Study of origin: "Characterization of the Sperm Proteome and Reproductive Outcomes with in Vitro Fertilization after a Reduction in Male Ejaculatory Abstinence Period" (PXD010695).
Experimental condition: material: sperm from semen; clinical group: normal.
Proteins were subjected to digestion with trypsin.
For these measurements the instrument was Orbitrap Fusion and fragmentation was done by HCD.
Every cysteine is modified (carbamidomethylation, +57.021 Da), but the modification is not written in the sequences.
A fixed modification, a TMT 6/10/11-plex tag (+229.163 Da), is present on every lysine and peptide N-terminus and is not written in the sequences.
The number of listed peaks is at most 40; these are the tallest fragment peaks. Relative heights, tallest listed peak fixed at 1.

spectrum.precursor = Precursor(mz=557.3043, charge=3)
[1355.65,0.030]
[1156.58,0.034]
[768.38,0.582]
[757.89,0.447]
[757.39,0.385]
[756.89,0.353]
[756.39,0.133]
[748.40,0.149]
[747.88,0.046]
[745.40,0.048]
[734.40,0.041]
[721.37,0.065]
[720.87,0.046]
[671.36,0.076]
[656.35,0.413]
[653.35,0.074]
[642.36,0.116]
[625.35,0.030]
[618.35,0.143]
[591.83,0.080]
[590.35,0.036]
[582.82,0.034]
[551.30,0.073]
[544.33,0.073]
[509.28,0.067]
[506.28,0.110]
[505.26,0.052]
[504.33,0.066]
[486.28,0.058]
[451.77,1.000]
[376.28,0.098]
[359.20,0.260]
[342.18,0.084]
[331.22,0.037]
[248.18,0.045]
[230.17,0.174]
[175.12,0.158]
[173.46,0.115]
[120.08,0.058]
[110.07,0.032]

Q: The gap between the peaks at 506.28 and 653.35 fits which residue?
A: gap=147.07; residue=phenylalanine (F); residue mass=147.07

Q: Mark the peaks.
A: 451.77 (y(6)++), 768.38 (b(4)), 656.35 (b(7)++), 359.20 (y(3)), 230.17 (whole tag), 175.12 (y(1)), 748.40 (b(9)++), 506.28 (b(2)), 342.18 (y(3)-NH3), 591.83 (b(6)++), 653.35 (b(3)), 544.33 (int GKE), 551.30 (precursor-H2O+++), 509.28 (y(7)++), 120.08 (immonium F), 331.22 (a(1)), 582.82 (y(8)++), 625.35 (a(3))

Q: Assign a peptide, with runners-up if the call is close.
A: EFFN[+0.9840]GKEPSR (confidence 99%)

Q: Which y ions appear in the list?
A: y1, y3, y6, y7 and y8.

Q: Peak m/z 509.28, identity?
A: What appears at m/z 509.28 is y(7)++, namely the last 7 residues (NGKEPSR), charge 2+.